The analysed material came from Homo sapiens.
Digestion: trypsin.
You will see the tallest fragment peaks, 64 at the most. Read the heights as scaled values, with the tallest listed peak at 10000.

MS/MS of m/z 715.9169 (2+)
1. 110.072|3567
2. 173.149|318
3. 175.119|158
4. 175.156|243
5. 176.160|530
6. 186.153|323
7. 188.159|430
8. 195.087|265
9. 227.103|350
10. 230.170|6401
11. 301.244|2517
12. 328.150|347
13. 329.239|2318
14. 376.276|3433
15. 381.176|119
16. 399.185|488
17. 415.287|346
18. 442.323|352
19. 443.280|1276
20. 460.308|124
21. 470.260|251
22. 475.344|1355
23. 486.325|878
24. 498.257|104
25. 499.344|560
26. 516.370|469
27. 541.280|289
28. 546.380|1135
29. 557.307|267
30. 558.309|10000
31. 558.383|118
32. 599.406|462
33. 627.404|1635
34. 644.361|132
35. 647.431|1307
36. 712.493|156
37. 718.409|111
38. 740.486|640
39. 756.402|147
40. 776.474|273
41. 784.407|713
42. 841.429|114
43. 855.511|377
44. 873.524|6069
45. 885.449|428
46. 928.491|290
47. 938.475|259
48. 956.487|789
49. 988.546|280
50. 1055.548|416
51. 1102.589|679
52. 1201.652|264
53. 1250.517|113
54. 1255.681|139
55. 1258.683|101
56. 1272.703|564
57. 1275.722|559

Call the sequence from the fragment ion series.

The precursor, m/z 715.9169 with charge state 2+, has neutral mass 1429.819 Da.

y ladder, read from the C-terminal end, beginning with water plus a proton (19.018):
y1 376.276: +357.258 = K(+229.16)
y2 475.344: +99.068 = V
y3 546.380: +71.036 = A
y4 647.431: +101.051 = T
y5 776.474: +129.043 = E
y6 873.524: +97.050 = P
y7 988.546: +115.022 = D
y8 1102.589: +114.043 = N
Taking the last y ion from MH+ leaves 328.24 = V with the terminal +229.16

Starting from a proton (1.007), the b series reads from the N-terminus:
b1 329.239: +328.232 = V with the terminal +229.16
b2 443.280: +114.041 = N
b3 558.309: +115.029 = D
b5 784.407: +226.098 = a gap (could be E + P, in either order)
b6 885.449: +101.042 = T
b7 956.487: +71.038 = A
b8 1055.548: +99.061 = V
MH+ - H2O - last b ion: 357.27 = K(+229.16)

The peptide that matches is (+229.16)-VNDPETAVK(+229.16), with a calculated mass of 1429.818 Da.

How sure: 99%
Fragment annotation: 376.276 [y1]; 475.344 [y2]; 546.380 [y3]; 647.431 [y4]; 776.474 [y5]; 873.524 [y6]; 988.546 [y7]; 1102.589 [y8]; 329.239 [b1]; 443.280 [b2]; 558.309 [b3]; 784.407 [b5]; 885.449 [b6]; 956.487 [b7]; 1055.548 [b8]; 855.511 [y6-H2O]; 541.280 [b3-NH3]; 938.475 [b7-H2O]; 301.244 [a1]; 415.287 [a2]; 928.491 [a7]; 227.103 [internal PE]; 328.150 [internal PET]; 399.185 [internal PETA]; 498.257 [internal PETAV]; 230.170 [tag ion]